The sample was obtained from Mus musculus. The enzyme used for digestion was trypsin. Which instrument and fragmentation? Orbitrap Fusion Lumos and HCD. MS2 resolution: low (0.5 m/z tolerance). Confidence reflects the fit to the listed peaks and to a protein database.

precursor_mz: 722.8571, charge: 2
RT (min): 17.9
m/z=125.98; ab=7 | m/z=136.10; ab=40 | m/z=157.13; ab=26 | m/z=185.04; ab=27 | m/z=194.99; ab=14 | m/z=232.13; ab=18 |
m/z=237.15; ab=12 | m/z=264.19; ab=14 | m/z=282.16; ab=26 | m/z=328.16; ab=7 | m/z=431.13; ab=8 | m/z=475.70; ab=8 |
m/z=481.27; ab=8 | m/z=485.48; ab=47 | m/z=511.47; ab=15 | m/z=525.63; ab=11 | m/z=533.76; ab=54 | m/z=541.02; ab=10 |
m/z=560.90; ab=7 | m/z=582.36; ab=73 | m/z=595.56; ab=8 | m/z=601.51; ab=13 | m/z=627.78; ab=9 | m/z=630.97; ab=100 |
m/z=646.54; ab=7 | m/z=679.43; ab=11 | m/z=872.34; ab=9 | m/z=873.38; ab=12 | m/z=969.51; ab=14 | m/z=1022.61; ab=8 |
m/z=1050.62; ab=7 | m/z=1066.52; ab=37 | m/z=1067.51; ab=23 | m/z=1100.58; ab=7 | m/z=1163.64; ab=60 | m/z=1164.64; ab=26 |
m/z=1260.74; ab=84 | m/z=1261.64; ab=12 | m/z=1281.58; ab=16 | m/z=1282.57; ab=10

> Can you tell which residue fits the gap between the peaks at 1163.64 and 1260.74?
The two peaks differ by 97.10; this matches proline (P), residue mass 97.05.

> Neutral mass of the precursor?
Mass (neutral) 1443.700 Da, computed as (m/z − 1.00728) × 2.

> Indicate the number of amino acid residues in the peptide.
14 residues in total.

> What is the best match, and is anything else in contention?
1) SPPPPPPEPTSEGR: 99%

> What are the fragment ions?
mz,ion
157.13,a2+ or y1-H2O+
185.04,b2+
232.13,y2+
264.19,b3-H2O+
282.16,b3+
431.13,y4-NH3+
485.48,y9++
533.76,y10++
582.36,y11++
630.97,y12++
679.43,y13++
872.34,y8+
969.51,y9+
1066.52,y10+
1067.51,y10+ M+1
1163.64,y11+
1164.64,y11+ M+1
1260.74,y12+
1261.64,y12+ M+1